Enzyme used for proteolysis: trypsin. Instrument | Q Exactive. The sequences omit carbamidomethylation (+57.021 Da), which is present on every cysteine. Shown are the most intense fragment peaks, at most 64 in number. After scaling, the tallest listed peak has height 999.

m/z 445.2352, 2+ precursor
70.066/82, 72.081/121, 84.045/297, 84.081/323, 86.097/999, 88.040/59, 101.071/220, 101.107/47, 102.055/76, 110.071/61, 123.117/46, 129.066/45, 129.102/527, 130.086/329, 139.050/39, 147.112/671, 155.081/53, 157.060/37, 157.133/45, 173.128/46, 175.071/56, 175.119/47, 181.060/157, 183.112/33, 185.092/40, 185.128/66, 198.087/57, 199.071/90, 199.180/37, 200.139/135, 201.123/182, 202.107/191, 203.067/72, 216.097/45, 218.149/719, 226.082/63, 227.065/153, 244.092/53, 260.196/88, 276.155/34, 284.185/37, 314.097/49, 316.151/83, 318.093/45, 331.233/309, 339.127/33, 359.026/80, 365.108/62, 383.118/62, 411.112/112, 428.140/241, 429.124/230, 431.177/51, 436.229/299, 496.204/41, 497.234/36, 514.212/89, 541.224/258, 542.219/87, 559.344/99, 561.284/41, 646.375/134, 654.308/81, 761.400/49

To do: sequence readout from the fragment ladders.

The neutral mass calculated from the precursor m/z 445.2352 and charge 2+ is 888.456 Da.

Start at 19.018 (water plus a proton) and follow the y series from the C-terminus:
y1 147.112: +128.094 = K
y2 218.149: +71.037 = A
y3 331.233: +113.084 = L/I
y5 559.344: +228.111 = a gap (could be D + L/I, or E + V, or M + P, in either order)
y6 646.375: +87.031 = S
y7 761.400: +115.025 = D
From: last y ion; to: whole peptide (MH+); difference: 128.06 = Q

That gives QDS(228.111 Da)LAK; these steps do not settle the rest. L is written for L/I.

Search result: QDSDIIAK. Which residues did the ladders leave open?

228.111: DI, 228.111 by calculation
Whole peptide: calculated 888.455 Da, measured 888.456.

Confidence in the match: firm, 99%
Identified fragments:
immonium Q-NH3 84.045
immonium K-NH3 84.081
immonium L/I 86.097
immonium D 88.040
a1 101.071
immonium K 101.107
y1-H2O 129.102
y1-NH3 130.086
y1 147.112
int(IA-CO) 157.133
int(DS-CO) 175.071
int(IA) 185.128
y2-H2O 200.139
y2-NH3 201.123
int(DS) 203.067
a2 216.097
y2 218.149
b2-H2O 226.082
b2-NH3 227.065
b2 244.092
b3-NH3 314.097
int(SDI) 316.151
int(DSD) 318.093
y3 331.233
b4-H2O 428.140
b4-NH3 429.124
int(DSDI) 431.177
prec-H2O++ 436.229
b5-H2O 541.224
y5 559.344
y6 646.375
b6-H2O 654.308
y7 761.400